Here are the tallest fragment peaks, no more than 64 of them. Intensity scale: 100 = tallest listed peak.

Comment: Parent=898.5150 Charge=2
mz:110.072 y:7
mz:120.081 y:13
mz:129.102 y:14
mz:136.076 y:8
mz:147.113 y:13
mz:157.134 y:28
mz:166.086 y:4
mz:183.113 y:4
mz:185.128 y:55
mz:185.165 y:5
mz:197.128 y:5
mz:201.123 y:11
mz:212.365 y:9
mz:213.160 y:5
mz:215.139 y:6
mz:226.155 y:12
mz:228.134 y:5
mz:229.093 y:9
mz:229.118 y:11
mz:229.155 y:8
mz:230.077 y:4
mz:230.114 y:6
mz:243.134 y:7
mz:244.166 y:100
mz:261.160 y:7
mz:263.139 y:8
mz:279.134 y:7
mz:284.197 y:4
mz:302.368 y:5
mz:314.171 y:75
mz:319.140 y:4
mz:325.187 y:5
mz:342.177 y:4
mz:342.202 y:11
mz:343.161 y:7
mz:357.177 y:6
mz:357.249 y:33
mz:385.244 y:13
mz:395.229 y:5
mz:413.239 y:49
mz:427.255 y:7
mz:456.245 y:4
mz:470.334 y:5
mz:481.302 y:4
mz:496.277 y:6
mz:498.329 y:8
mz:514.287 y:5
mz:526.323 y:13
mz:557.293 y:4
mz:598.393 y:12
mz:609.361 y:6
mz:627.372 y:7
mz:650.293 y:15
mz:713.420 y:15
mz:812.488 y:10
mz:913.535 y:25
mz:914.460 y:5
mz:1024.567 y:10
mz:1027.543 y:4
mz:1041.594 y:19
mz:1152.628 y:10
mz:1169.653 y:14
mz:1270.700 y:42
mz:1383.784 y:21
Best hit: ALEVLTQQTVDQILPK - secure, 99%
Mods: none | Chemical formula: C80H138N20O26 | Mass error: +3.5 ppm | Matched intensity: 81% | Backbone bonds with an ion: 14 of 15 | Observed mass: 1795.015 Da | Residues whose order the peaks leave open: A1-L2
Assigned peaks: 244.166 y2, 314.171 b3, 185.128 b2, 413.239 b4, 1270.700 y11, 357.249 y3, 157.134 a2, 913.535 y8, 1383.784 y12, 1041.594 y9, 713.420 y6, 129.102 y1-H2O, 1169.653 y10, 526.323 b5, 385.244 a4, 147.113 y1, 226.155 y2-H2O, 598.393 y5, 229.118 int(EV), 201.123 int(TV), 342.202 int(LEV), 1152.628 y10-NH3, 812.488 y7, 1024.567 y9-NH3, 498.329 a5, 243.134 int(LE), 627.372 b6, 343.161 int(VDQ), 609.361 b6-H2O, 230.114 int(TQ), 215.139 int(LT), 357.177 int(DQI), 470.334 y4, 213.160 int(VL), 185.165 int(VL-CO), 197.128 int(LT-H2O), 395.229 b4-H2O, 183.113 int(TV-H2O), 456.245 int(VDQI)

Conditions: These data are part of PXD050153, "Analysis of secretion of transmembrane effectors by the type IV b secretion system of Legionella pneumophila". The origin of the sample is Legionella pneumophila. Cleavage enzyme: trypsin. Fragmentation by HCD; spectra measured on Q Exactive.